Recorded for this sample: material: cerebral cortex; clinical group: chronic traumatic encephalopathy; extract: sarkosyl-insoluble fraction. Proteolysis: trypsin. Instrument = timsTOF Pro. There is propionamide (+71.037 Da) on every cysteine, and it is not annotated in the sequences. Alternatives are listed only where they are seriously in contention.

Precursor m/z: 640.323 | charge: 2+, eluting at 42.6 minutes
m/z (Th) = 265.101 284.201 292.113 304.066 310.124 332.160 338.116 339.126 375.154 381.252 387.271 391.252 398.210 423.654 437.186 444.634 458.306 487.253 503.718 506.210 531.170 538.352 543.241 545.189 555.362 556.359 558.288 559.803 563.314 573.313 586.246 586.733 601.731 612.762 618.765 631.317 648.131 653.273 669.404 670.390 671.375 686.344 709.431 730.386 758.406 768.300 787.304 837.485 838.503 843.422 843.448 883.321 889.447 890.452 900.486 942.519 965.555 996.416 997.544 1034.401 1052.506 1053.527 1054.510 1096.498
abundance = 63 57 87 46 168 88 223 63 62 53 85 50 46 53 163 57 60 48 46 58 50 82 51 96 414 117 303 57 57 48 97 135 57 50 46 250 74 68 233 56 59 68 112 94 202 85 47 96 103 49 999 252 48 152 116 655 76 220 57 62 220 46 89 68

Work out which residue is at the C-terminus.
Arginine, R.

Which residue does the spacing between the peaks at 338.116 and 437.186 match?
The gap equals 99.070 and corresponds to valine (V), which has a residue mass of 99.068.

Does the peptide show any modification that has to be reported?
None.

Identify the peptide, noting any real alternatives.
YCVCNPALVR
Posterior probability: 0.99

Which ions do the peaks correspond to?
  310.12 a2
  338.12 b2
  381.25 PALV internal
  387.27 y3
  437.19 b3
  458.31 y4
  555.36 y5
  631.32 parent-H2O^2
  669.40 y6
  843.45 y7
  942.52 y8

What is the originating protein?
IQ motif and SEC7 domain-containing protein 2 (IQSEC2, Q5JU85), residues 864 to 873.